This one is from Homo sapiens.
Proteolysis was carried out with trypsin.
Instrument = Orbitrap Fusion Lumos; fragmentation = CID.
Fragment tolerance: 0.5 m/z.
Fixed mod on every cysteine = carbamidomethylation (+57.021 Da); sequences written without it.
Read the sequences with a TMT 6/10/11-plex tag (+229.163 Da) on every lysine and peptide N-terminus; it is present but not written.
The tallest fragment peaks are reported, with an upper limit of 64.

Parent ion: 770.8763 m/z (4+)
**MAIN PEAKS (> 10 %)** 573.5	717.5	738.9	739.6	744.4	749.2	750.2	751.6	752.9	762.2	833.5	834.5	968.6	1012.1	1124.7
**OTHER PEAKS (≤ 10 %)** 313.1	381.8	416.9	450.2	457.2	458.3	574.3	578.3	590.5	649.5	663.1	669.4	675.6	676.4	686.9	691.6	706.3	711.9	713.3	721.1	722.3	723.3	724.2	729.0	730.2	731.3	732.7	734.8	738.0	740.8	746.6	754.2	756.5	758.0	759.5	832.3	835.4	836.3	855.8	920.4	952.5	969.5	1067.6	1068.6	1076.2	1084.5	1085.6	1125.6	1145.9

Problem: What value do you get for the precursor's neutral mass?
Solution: First m/z − 1.00728, then × 4: 3079.476 Da.

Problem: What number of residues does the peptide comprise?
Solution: Peptide length = 27 residues.

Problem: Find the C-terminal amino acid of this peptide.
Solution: R, arginine.

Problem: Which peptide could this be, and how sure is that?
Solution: QPPPLAPQSPQGGVM(ox)GGSNSNQQQQM(ox)R - confident

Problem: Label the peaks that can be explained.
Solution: y3 = 450.2, b9++ = 573.5, y4 = 578.3, b4 = 649.5, y5 = 706.3, b5-H2O = 744.4, y13++ = 749.2, b6 = 833.5, y16++ = 855.8, y18++ = 968.6, y19++ = 1012.1, y20++ = 1076.2, y21++ = 1124.7